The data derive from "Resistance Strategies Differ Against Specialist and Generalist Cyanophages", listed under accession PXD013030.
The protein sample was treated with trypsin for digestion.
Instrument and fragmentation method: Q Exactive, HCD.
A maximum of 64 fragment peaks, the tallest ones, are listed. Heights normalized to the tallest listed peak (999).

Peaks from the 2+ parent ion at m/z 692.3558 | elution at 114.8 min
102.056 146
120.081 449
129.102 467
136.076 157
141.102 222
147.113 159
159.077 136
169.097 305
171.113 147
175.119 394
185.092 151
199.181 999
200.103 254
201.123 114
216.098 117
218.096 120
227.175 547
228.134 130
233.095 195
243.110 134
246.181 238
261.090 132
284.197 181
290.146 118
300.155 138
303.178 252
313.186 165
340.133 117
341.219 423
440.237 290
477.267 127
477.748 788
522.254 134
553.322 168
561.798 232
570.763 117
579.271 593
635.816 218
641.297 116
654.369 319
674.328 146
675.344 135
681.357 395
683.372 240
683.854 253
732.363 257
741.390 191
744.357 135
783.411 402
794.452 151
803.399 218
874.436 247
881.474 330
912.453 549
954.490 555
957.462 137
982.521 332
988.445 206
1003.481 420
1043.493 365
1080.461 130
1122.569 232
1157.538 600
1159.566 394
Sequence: LLNMEETLHQR (confidence 99%)
PTMs: none
Monoisotopic mass: 1382.6976 Da
Error: -0.4 ppm
Matched intensity: 38%
Bonds covered: 10 of 10
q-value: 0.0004
Residues the ladder does not order: none
Peaks accounted for: imm(E) (102.056), y1 (175.119), a2 (199.181), b2 (227.175), y2 (303.178), b3 (341.219), y3 (440.237), y8(2+) (522.254), y4 (553.322), y9-17(2+) (570.763), y9(2+) (579.271), y10(2+) (635.816), y5 (654.369), y6 (783.411), y7 (912.453), y8 (1043.493), y9 (1157.538)